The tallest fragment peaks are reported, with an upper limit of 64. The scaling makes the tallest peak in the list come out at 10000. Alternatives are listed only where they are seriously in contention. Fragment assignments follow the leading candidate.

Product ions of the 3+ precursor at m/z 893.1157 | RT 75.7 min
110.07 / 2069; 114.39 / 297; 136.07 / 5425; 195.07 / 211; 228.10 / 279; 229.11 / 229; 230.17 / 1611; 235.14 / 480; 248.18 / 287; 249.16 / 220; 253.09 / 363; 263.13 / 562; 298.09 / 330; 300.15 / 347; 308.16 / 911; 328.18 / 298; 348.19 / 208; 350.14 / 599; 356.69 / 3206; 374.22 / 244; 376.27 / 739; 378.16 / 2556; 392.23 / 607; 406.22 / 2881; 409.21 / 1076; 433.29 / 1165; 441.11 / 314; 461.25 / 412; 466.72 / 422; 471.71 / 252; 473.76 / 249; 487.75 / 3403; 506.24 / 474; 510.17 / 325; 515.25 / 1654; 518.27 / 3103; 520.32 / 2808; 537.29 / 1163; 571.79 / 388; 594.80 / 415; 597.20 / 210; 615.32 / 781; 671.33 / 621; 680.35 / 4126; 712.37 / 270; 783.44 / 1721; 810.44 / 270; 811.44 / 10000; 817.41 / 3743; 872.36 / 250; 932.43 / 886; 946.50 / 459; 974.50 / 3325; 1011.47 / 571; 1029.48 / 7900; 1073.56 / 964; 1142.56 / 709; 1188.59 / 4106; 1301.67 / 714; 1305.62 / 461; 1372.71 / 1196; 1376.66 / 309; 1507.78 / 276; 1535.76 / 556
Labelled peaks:
ion	m/z
y1 +K[+229.1629]	376.27
y2 +G	433.29
y3 +S	520.32
y4 +C[+57.0215]	680.35
y5 +H	817.41
y5++	409.21
y6 +N[+0.9840]	932.43
y6++	466.72
y7 +P	1029.48
y7++	515.25
y8 +I	1142.56
y8++	571.79
y9 +Y	1305.62
y10 +A	1376.66
b2 +[+229.1629]-GS	374.22
b3 +S	461.25
b4 +G	518.27
b5 +P	615.32
b6 +P	712.37
b7 +V	811.44
b8 +Y	974.50
b9 +V	1073.56
b10 +D	1188.59
b11 +L	1301.67
b12 +A	1372.71
b13 +Y	1535.76
y7-H2O	1011.47
y7-H2O++	506.24
a7	783.44
a8	946.50
a13	1507.78
internal DL	229.11
internal VY-CO	235.14
internal N[+0.9840]H	253.09
internal VY	263.13
internal HC[+57.0215]	298.09
internal DLA	300.15
internal VDL	328.18
internal LAY	348.19
internal PN[+0.9840]H	350.14
internal YVD	378.16
internal PN[+0.9840]HC[+57.0215]	510.17
internal PN[+0.9840]HC[+57.0215]S	597.20
internal PPVYVD	671.33
Imm-H	110.07
Imm-Y	136.07
whole tag	230.17
Rank 1: [+229.1629]-GSSGPPVYVDLAYIPN[+0.9840]HC[+57.0215]SGK[+229.1629]
Est. probability: 99%
Mods: a TMT 6/10/11-plex tag on the N-terminus, deamidation on N16, carbamidomethylation on C18 and a TMT 6/10/11-plex tag on K21
Chemical formula: C114[13C]8H187N27[15N]2O36S
Bonds covered: 19 of 20
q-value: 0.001
Protein match: Microtubule-associated protein 1A (Map1a, Q9QYR6)
Protein positions: 2658-2678
Measured neutral mass: 2676.325 Da
Residues the ladder does not order: G1-S2

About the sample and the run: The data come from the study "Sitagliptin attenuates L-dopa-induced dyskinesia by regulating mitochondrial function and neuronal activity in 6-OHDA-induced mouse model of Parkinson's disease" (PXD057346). Sample from Mus musculus. The study tests whether sitagliptin, an antidiabetic drug, reduces L-dopa-induced dyskinesia in a mouse model of Parkinson's disease made by unilateral 6-OHDA lesion. Lesioned mice received L-dopa with vehicle or with sitagliptin for 11 days, and striatal proteomes were compared by TMT 11-plex labelling with high-pH fractionation. Recorded for this sample: run type: fraction series; material: striatum; mixed conditions: vehicle + L-dopa and sitagliptin + L-dopa; fraction: fraction 11. For digestion, trypsin was used. The peptide ions were fragmented by HCD; the mass spectrometer was Orbitrap Exploris 240.